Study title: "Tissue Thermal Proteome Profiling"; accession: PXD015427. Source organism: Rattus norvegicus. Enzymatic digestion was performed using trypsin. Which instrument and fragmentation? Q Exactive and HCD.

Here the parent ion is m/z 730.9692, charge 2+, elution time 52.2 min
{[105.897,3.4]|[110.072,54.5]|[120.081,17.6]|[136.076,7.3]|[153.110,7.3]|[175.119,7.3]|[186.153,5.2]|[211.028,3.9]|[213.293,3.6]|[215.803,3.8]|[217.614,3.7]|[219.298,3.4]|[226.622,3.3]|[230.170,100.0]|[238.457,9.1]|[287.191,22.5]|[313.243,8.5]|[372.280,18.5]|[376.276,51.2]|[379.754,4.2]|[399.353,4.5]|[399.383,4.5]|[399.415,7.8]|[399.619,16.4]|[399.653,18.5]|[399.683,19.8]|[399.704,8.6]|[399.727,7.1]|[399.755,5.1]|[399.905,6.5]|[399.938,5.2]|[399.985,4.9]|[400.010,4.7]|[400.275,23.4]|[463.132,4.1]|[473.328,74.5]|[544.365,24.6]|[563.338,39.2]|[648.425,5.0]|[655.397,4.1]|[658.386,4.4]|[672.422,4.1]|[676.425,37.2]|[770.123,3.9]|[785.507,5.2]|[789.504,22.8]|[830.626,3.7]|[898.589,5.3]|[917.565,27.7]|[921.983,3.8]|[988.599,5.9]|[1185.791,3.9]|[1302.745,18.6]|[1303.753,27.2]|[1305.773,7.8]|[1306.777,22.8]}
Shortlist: {"(tmt)-GIYIIQAPK(tmt)": "99%"}
Modifications: a TMT 6/10/11-plex tag on the N-terminus and a TMT 6/10/11-plex tag on K9; Elemental formula: C64[13C]8H119N13[15N]2O16; Theoretical neutral mass: 1459.9168 Da; Bonds covered: 8 of 8; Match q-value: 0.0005; Stretches of unproven order: none
Fragment ions:
- 376.276: y(1)
- 473.328: y(2)
- 544.365: y(3)
- 672.422: y(4)
- 785.507: y(5)
- 898.589: y(6)
- 287.191: b(1)
- 400.275: b(2)
- 563.338: b(3)
- 676.425: b(4)
- 789.504: b(5)
- 917.565: b(6)
- 988.599: b(7)
- 655.397: y(4)-NH3
- 372.280: a(2)
- 648.425: a(4)
- 136.076: Y immonium
- 230.170: intact tag